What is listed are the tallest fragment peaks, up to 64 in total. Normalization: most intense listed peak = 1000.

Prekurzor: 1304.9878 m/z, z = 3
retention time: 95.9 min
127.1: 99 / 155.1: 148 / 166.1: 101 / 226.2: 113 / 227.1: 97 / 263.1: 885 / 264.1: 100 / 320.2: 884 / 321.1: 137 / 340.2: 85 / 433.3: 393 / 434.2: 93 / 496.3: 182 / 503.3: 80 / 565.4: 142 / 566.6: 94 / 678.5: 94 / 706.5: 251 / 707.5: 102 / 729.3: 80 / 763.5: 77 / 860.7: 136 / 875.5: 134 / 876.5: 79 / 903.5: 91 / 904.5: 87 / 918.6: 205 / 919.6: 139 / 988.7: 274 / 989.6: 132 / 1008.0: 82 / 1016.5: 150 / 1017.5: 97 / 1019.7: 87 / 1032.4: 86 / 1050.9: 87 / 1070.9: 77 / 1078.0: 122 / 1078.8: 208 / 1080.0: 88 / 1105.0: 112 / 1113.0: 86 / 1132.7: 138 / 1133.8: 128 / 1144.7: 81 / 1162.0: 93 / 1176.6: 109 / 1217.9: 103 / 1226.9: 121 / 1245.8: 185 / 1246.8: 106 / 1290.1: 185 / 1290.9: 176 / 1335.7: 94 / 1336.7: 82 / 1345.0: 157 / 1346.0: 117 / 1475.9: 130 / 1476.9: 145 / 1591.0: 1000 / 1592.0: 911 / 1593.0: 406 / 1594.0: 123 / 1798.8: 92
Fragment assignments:
166.1	y1 +M[Oxidation]
263.1	y2 +P
320.2	y3 +G
433.3	y4 +L
1335.7	y12
1162.0	y21^2
496.3	b5
706.5	b7 +PL
918.6	b9 +PD
1019.7	b10 +T
1132.7	b11 +I
1245.8	b12 +I
1345.0	b13 +V
1475.9	b14 +M
1591.0	b15 +D
1078.0	b20^2
1176.6	b22^2 +PV
1290.1	b24^2 +VQ
565.4	a6
678.5	a7
434.2	y4 13C
707.5	b7 13C
919.6	b9 13C
1246.8	b12 13C
1336.7	y12 13C
1346.0	b13 13C
1476.9	b14 13C
1592.0	b15 13C
Match: RGPANPLPDTIIVMDPKPEIPVVQPEEM[Oxidation]DEGVLGPM[Oxidation] - 90%
PTMs: oxidation on M28 and oxidation on M36 | Protein: 40S ribosomal protein S3 (RPS3, S8EZS1) | Protein positions: 220-255 | Measured neutral mass: 3911.942 Da | Order not shown by the fragments: R1-N5, P6-L7, P8-D9, P16-I20, P21-V22, V23-Q24, P25-V32

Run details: The sample originates from Toxoplasma gondii. Digestion was done with trypsin. The instrument in this experiment was Orbitrap Eclipse. Expect fragment mass errors of up to 0.5 m/z.